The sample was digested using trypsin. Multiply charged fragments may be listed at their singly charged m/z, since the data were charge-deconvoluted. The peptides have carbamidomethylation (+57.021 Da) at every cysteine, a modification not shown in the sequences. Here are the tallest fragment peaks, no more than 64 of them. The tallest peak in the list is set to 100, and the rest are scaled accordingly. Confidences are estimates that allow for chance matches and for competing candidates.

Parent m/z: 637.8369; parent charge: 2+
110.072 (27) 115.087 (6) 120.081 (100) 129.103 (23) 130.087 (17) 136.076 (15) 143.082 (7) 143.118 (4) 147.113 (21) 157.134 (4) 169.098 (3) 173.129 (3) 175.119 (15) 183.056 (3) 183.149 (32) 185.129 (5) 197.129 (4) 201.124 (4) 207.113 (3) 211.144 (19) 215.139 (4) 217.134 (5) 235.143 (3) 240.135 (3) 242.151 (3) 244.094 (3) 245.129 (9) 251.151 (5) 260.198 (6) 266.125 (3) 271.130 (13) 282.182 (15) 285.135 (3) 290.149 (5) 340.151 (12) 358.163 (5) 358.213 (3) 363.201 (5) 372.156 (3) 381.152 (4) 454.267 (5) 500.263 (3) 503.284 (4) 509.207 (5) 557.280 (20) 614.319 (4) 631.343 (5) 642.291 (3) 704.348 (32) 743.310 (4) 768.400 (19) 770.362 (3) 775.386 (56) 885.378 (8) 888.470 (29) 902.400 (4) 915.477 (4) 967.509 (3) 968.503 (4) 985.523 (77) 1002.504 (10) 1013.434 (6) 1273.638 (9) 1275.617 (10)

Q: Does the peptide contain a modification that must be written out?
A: Negative.

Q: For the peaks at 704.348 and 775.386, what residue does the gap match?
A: A gap of 71.038 fits alanine (A), residue mass 71.037.

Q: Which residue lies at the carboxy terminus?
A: R, arginine.

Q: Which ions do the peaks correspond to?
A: 175.119 -> y1+ +R | 363.201 -> y3+ +ST | 500.263 -> y4+ +H | 557.280 -> y5+ +G | 704.348 -> y6+ +F | 775.386 -> y7+ +A | 888.470 -> y8+ +L | 985.523 -> y9+ +P | 143.082 -> b2+ +AA | 290.149 -> b3+ +F | 967.509 -> y9-H2O+ | 968.503 -> y9-NH3+ | 115.087 -> a2+ | 157.134 -> int(LA-CO) | 183.149 -> int(PL-CO) | 185.129 -> int(LA) | 211.144 -> int(PL) | 217.134 -> int(FP-CO) | 245.129 -> int(FP) | 282.182 -> int(PLA) | 358.213 -> int(FPL) | 110.072 -> Imm-H | 120.081 -> Imm-F

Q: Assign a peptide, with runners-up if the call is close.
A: AAFPLAFGHSTR [almost certain, 99%]

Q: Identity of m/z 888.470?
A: The signal at m/z 888.470 corresponds to y8+, namely the last 8 residues (LAFGHSTR), charge 1+.

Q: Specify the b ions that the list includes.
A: b2 and b3.

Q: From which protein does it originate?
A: Ubiquinone biosynthesis monooxygenase COQ6, mitochondrial (LOC118275295, A0A9R0DD71, Spodoptera frugiperda), residues 352 to 363; number of other genes with the same peptide: 3.